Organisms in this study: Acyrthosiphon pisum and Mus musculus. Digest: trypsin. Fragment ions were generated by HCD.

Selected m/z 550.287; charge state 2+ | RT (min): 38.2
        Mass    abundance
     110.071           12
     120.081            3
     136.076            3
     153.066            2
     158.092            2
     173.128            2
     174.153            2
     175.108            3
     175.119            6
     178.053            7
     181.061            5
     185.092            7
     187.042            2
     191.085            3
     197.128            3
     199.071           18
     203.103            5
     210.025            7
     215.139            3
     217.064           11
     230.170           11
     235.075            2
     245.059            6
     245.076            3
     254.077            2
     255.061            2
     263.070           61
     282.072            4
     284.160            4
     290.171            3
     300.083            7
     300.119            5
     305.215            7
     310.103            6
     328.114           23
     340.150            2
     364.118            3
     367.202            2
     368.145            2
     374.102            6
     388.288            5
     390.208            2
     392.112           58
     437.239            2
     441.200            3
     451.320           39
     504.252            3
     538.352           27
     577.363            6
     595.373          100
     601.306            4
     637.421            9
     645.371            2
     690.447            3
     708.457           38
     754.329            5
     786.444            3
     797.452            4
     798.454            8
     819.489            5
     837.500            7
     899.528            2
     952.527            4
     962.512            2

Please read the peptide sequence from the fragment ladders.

A precursor at m/z 550.287 with charge 2+ means a neutral mass of 1098.559 Da.

y ladder, read from the C-terminal end, beginning with water plus a proton (19.018):
y1 451.320: +432.302 = K(+304.21)
y2 538.352: +87.032 = S
y3 595.373: +57.021 = G
y4 708.457: +113.084 = L/I
y5 837.500: +129.043 = E
y6 952.527: +115.027 = D
Remainder from the last y ion to MH+: 147.04 = M(+15.99)

b ladder, starting at 1.007 for a proton, read from the N-terminus:
b2 263.070: +262.063 = a gap consistent with D + M(+15.99), or M + M
b3 392.112: +129.042 = E

The spectrum is assigned to M[+15.9949]DELGSK[+304.2071], calculated mass 1098.555 Da. The steps do not tell L from I, so the letters chosen there are not shown by the ladders.

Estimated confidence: 99%
Assignments: 199.071: b(2)-64, 235.075: a(2), 245.059: b(2)-18, 245.076: int DE, 263.070: b(2), 305.215: tag ion, 328.114: b(3)-64, 364.118: a(3), 374.102: b(3)-18, 392.112: b(3), 441.200: b(4)-64, 451.320: y(1), 538.352: y(2), 577.363: y(3)-18, 595.373: y(3), 690.447: y(4)-18, 708.457: y(4), 819.489: y(5)-18, 837.500: y(5), 952.527: y(6)